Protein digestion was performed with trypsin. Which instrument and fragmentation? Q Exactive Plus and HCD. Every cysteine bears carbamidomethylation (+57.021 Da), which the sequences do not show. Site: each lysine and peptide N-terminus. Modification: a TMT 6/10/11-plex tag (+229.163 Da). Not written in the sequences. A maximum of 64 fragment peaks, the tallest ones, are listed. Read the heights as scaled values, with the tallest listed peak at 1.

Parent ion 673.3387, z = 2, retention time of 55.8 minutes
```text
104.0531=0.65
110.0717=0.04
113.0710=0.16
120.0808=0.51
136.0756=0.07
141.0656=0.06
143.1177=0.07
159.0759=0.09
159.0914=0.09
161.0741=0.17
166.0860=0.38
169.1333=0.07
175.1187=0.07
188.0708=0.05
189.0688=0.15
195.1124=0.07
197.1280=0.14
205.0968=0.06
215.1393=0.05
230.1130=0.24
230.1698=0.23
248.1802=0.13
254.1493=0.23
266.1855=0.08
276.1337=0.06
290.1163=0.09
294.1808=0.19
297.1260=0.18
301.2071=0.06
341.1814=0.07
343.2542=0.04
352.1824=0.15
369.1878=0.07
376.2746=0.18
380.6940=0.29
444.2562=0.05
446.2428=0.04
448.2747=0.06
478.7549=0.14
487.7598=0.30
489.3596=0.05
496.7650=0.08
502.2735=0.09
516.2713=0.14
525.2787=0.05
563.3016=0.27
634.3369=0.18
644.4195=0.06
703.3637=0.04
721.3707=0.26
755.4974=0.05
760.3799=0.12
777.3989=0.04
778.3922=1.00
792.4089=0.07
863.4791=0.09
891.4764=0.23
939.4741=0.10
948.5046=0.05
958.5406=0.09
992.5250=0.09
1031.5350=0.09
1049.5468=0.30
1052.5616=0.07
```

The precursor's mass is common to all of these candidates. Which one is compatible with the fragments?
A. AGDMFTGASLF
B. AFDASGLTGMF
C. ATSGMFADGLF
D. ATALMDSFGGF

B; AFDASGLTGMF. Matching b and y ions: 2 for A, 11 for B, 2 for C and 2 for D.

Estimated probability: 99%
Peaks accounted for: 166.0860 = y1 | 297.1260 = y2 | 301.2071 = b1 | 448.2747 = b2 | 563.3016 = b3 | 634.3369 = b4 | 721.3707 = b5 | 778.3922 = b6 | 891.4764 = b7 | 992.5250 = b8 | 1049.5468 = b9 | 703.3637 = b5-H2O | 760.3799 = b6-H2O | 1031.5350 = b9-H2O | 863.4791 = a7 | 141.0656 = internal AS-H2O | 159.0759 = internal AS | 161.0741 = internal GM-CO | 189.0688 = internal GM | 197.1280 = internal LT-H2O | 215.1393 = internal LT | 290.1163 = internal TGM | 104.0531 = imm(M) | 120.0808 = imm(F) | 230.1698 = whole tag